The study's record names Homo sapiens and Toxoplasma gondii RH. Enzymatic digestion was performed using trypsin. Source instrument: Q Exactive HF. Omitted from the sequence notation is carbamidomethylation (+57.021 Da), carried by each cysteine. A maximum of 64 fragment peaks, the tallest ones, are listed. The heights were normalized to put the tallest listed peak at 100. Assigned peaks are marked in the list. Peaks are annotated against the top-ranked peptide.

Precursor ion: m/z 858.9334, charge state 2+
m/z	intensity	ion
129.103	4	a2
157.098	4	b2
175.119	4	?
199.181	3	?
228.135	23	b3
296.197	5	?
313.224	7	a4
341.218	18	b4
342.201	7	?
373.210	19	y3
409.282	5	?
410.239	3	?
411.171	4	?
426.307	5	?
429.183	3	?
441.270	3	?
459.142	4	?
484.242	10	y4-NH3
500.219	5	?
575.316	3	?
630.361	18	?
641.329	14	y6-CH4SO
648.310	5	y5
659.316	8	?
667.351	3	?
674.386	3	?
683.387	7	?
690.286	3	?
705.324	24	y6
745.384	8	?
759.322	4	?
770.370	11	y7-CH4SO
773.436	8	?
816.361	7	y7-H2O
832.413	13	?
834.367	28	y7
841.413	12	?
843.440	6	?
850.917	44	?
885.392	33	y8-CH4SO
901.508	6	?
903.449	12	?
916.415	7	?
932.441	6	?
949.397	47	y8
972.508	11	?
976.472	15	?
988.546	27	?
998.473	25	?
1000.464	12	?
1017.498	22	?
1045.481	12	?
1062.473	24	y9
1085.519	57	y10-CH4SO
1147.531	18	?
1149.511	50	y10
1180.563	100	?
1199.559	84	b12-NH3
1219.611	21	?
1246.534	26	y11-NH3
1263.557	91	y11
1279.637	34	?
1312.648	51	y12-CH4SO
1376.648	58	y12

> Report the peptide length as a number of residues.
16 residues in total.

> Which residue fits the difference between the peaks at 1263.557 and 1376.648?
The peaks are 113.091 apart, matching leucine or isoleucine (L/I) with residue mass 113.084.

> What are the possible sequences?
GVALLNSLDEGM[Oxidation]QPEK (secure, 99%)

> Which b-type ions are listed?
b2, b3 and b4.

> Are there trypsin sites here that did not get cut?
None present.